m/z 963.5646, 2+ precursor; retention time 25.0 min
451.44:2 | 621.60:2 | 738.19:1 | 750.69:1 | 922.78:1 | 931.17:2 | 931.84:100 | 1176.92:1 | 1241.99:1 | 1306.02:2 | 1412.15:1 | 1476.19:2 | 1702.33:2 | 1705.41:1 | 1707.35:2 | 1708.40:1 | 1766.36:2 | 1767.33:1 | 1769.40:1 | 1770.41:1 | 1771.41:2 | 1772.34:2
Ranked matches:
  [+304.2071]-M[+15.9949]YK[+304.2071]EEGLK[+304.2071], highly likely
Cleavages seen: 2 of 7
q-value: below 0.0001
Measured neutral mass: 1925.115 Da
Stretches of unproven order: M1-E4, G6-K8
Assigned peaks: {"621.60": "y3", "1176.92": "b4"}

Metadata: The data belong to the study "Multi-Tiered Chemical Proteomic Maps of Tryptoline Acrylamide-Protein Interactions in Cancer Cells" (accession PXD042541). Species sampled: Homo sapiens. Sample conditions: strain: Ramos; material: cells. Protein digestion was performed with trypsin. Frag. method: CID. Expect fragment mass errors of up to 0.5 m/z.